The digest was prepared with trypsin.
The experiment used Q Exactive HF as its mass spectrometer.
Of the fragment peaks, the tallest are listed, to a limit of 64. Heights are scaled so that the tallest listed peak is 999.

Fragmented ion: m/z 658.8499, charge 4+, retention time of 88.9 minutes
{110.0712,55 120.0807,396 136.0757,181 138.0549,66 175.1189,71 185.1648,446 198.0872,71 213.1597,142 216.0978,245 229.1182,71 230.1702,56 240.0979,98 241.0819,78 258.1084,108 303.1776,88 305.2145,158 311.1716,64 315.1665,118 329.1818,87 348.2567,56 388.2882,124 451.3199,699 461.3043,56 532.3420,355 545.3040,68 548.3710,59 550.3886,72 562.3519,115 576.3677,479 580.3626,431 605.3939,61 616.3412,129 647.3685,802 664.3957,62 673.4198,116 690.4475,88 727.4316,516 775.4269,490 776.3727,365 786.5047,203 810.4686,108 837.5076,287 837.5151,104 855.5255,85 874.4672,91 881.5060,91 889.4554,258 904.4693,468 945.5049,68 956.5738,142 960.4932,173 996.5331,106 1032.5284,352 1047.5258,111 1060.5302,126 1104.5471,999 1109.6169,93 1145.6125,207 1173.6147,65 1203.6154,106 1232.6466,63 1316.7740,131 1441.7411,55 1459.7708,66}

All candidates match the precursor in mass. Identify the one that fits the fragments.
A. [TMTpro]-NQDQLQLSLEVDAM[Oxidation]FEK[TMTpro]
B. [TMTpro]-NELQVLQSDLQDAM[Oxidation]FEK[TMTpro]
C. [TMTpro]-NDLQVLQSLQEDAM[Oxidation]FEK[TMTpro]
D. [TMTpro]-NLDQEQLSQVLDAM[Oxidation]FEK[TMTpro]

D fits best.

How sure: firm
Ion assignments:
| m/z | ion |
|---|---|
| 451.3199 | y1 |
| 580.3626 | y2 |
| 727.4316 | y3 |
| 874.4672 | y4 |
| 945.5049 | y5 |
| 1060.5302 | y6 |
| 1173.6147 | y7 |
| 532.3420 | b2 |
| 647.3685 | b3 |
| 775.4269 | b4 |
| 904.4693 | b5 |
| 1032.5284 | b6 |
| 1145.6125 | b7 |
| 1232.6466 | b8 |
| 1459.7708 | b10 |
| 562.3519 | y2-H2O |
| 810.4686 | y4-CH4SO |
| 881.5060 | y5-CH4SO |
| 996.5331 | y6-CH4SO |
| 1109.6169 | y7-CH4SO |
| 185.1648 | int. VL-CO |
| 198.0872 | int. SQ-H2O |
| 213.1597 | int. VL |
| 216.0978 | int. SQ |
| 229.1182 | int. LD |
| 240.0979 | int. QE-H2O |
| 258.1084 | int. QE |
| 311.1716 | int. QLS-H2O |
| 315.1665 | int. SQV |
| 329.1818 | int. QLS |
| 120.0807 | immonium F |
| 305.2145 | cleaved tag |